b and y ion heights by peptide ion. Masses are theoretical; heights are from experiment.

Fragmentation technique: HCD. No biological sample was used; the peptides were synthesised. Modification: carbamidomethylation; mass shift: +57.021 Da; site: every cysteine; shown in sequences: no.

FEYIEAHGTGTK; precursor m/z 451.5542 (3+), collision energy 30
mz 147.113 intensity 243 <y1>,
mz 248.160 intensity 49 <y2>,
mz 277.118 intensity 611 <b2>,
mz 300.659 intensity 137 <y6++>,
mz 305.182 intensity 60 <y3>,
mz 336.177 intensity 188 <y7++>,
mz 400.698 intensity 267 <y8++>,
mz 440.182 intensity 43 <b3>,
mz 457.241 intensity 568 <y9++>,
mz 463.251 intensity 491 <y5>,
mz 538.772 intensity 649 <y10++>,
mz 600.310 intensity 427 <y6>,
mz 603.293 intensity 160 <y11++>,
mz 671.347 intensity 499 <y7>,
mz 800.390 intensity 999 <y8>,
mz 913.474 intensity 194 <y9>

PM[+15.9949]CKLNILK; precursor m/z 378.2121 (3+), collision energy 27
mz 147.113 intensity 999 <y1>,
mz 244.166 intensity 124 <y4++>,
mz 245.095 intensity 321 <b2>,
mz 260.197 intensity 702 <y2>,
mz 323.656 intensity 105 <b5++>,
mz 373.281 intensity 183 <y3>,
mz 380.678 intensity 191 <b6++>,
mz 405.126 intensity 162 <b3>,
mz 437.220 intensity 566 <b7++>,
mz 444.770 intensity 633 <y7++>,
mz 487.324 intensity 559 <y4>,
mz 518.288 intensity 685 <y8++>,
mz 533.221 intensity 250 <b4>,
mz 600.408 intensity 376 <y5>,
mz 646.305 intensity 99 <b5>,
mz 728.503 intensity 167 <y6>,
mz 760.348 intensity 146 <b6>,
mz 873.432 intensity 78 <b7>

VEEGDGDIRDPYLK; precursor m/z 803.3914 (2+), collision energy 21
mz 147.113 intensity 62 <y1>,
mz 229.118 intensity 42 <b2>,
mz 260.197 intensity 63 <y2>,
mz 358.161 intensity 17 <b3>,
mz 415.182 intensity 9 <b4>,
mz 423.260 intensity 7 <y3>,
mz 520.313 intensity 999 <y4>,
mz 530.209 intensity 99 <b5>,
mz 538.790 intensity 109 <y9++>,
mz 596.304 intensity 9 <y10++>,
mz 624.815 intensity 91 <y11++>,
mz 635.340 intensity 15 <y5>,
mz 673.797 intensity 34 <b12++>,
mz 689.336 intensity 198 <y12++>,
mz 702.258 intensity 76 <b7>,
mz 730.339 intensity 64 <b13++>,
mz 753.857 intensity 35 <y13++>,
mz 791.441 intensity 21 <y6>,
mz 815.342 intensity 9 <b8>,
mz 904.525 intensity 102 <y7>,
mz 971.443 intensity 19 <b9>,
mz 1076.573 intensity 97 <y9>,
mz 1086.470 intensity 764 <b10>,
mz 1248.622 intensity 14 <y11>,
mz 1346.586 intensity 46 <b12>,
mz 1377.664 intensity 12 <y12>,
mz 1459.670 intensity 79 <b13>

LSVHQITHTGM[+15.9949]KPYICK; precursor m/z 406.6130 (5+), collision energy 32
mz 147.113 intensity 999 <y1>,
mz 201.123 intensity 267 <b2>,
mz 307.143 intensity 765 <y2>,
mz 340.675 intensity 553 <y5++>,
mz 404.723 intensity 57 <y6++>,
mz 420.228 intensity 381 <y3>,
mz 451.221 intensity 93 <y11+++>,
mz 506.751 intensity 142 <y8++>,
mz 509.277 intensity 74 <b9++>,
mz 537.277 intensity 80 <b14+++>,
mz 557.275 intensity 256 <y9++>,
mz 565.309 intensity 157 <b5>,
mz 577.289 intensity 290 <y14+++>,
mz 583.291 intensity 401 <y4>,
mz 625.805 intensity 112 <y10++>,
mz 676.328 intensity 117 <y11++>,
mz 680.344 intensity 694 <y5>,
mz 808.439 intensity 96 <y6>

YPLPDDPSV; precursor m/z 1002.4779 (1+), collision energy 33
mz 205.118 intensity 90 <y2>,
mz 261.123 intensity 637 <b2>,
mz 302.171 intensity 875 <y3>,
mz 374.207 intensity 300 <b3>,
mz 417.198 intensity 265 <y4>,
mz 471.260 intensity 47 <b4>,
mz 532.225 intensity 18 <y5>,
mz 586.287 intensity 117 <b5>,
mz 629.278 intensity 999 <y6>,
mz 701.314 intensity 476 <b6>,
mz 742.362 intensity 115 <y7>,
mz 839.415 intensity 94 <y8>,
mz 885.399 intensity 20 <b8>

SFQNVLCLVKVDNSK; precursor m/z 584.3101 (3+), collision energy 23
mz 235.108 intensity 230 <b2>,
mz 345.693 intensity 14 <y6++>,
mz 348.188 intensity 16 <y3>,
mz 363.166 intensity 63 <b3>,
mz 395.227 intensity 6 <y7++>,
mz 451.769 intensity 20 <y8++>,
mz 463.215 intensity 5 <y4>,
mz 477.209 intensity 28 <b4>,
mz 531.784 intensity 91 <y9++>,
mz 562.283 intensity 17 <y5>,
mz 576.278 intensity 54 <b5>,
mz 588.326 intensity 362 <y10++>,
mz 637.860 intensity 144 <y11++>,
mz 689.362 intensity 5 <b6>,
mz 690.378 intensity 16 <y6>,
mz 694.882 intensity 642 <y12++>,
mz 758.911 intensity 999 <y13++>,
mz 789.446 intensity 23 <y7>,
mz 832.445 intensity 15 <y14++>,
mz 902.531 intensity 15 <y8>,
mz 1062.561 intensity 8 <y9>,
mz 1175.645 intensity 6 <y10>

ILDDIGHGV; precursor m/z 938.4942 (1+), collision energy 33
mz 227.175 intensity 199 <b2>,
mz 312.167 intensity 999 <y3>,
mz 369.188 intensity 667 <y4>,
mz 457.229 intensity 333 <b4>,
mz 482.272 intensity 249 <y5>,
mz 712.326 intensity 189 <y7>,
mz 764.394 intensity 171 <b7>,
mz 821.415 intensity 245 <b8>